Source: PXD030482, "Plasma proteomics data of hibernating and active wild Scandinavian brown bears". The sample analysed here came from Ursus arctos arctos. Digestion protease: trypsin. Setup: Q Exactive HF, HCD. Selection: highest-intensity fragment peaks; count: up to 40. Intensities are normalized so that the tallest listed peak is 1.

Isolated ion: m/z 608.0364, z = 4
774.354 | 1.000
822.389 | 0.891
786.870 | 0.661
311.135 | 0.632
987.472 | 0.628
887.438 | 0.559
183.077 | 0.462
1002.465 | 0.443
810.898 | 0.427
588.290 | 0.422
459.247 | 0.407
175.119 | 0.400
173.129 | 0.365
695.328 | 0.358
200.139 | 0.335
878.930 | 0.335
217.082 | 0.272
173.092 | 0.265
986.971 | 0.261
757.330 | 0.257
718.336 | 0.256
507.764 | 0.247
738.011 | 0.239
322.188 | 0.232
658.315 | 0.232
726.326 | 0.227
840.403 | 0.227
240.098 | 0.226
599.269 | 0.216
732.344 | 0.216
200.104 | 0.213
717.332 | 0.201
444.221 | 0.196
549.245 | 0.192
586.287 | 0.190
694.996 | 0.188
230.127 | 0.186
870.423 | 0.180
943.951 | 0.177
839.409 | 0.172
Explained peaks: 175.12 y1; 322.19 y2; 459.25 y3; 230.13 y3++; 588.29 y4; 717.33 y5; 774.35 y6; 887.44 y7; 444.22 y7++; 1002.47 y8; 718.34 y11++; 786.87 y12++; 822.39 y13++; 878.93 y14++; 586.29 y14+++; 986.97 y16++; 658.32 y16+++; 757.33 y6-NH3; 183.08 b2-H2O; 311.14 b3-H2O; 173.09 a2; 200.10 AQ internal; 217.08 SE internal; 549.25 RYND internal
Leading candidate: EAQQSEIAHRYNDLGEEHFR
Match confidence: 0.99
PTMs: none
Calculated mass: 2428.1156 Da
Mass error: +0.4 ppm
Matched intensity: 67%
Bonds covered: 13 of 19
Precursor neutral mass: 2428.116 Da
Residues the ladder does not order: E1-Q4, S5-E6, R10-N12